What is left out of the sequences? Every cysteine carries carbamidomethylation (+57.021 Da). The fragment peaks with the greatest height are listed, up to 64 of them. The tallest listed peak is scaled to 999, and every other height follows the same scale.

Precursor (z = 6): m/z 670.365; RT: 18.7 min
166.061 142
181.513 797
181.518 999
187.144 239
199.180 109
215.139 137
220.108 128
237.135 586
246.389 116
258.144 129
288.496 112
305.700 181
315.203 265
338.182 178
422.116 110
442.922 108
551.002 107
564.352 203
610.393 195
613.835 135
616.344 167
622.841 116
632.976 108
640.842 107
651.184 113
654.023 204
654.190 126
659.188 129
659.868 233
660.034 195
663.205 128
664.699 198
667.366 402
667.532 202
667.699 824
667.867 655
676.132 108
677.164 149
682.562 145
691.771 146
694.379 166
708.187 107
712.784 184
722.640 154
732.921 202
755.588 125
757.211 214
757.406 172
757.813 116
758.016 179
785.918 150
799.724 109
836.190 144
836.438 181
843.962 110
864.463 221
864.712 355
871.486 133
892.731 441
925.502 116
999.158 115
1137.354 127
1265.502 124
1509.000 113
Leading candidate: VHTILISTQHNPDVTNEKIREDLM(ox)EHVIKPVVPAK
Confidence: toss-up
Peak identities: 237.135 -> b2, 305.700 -> y6 2+, 315.203 -> y3, 338.182 -> b3, 564.352 -> b5, 610.393 -> y6, 613.835 -> b11-H2O 2+, 622.841 -> b11 2+, 667.366 -> p-H2O 6+, 667.532 -> p-NH3 6+, 667.699 -> p-NH3 6+ M+1, 667.867 -> p-NH3 6+ M+2

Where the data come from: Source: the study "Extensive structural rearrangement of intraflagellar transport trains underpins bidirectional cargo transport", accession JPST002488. Species of origin: Chlamydomonas reinhardtii. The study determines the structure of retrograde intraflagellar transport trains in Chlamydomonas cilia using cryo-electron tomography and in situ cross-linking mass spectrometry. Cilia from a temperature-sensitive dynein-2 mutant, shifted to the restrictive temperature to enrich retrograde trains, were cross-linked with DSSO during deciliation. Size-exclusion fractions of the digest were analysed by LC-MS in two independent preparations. Sample conditions: strain: CC-4422 (dhc1b-3, mt+); genotype: dhc1b-3 temperature-sensitive dynein-2 heavy chain mutant; material: cilia; treatment: 34 °C for 10 hours, in situ DSSO cross-linking; medium: Tris-acetate-phosphate (TAP); extract: DSSO cross-linked peptides, size exclusion chromatography fraction; fraction: SEC B2. Digestion protease: trypsin. Which instrument? Orbitrap Eclipse.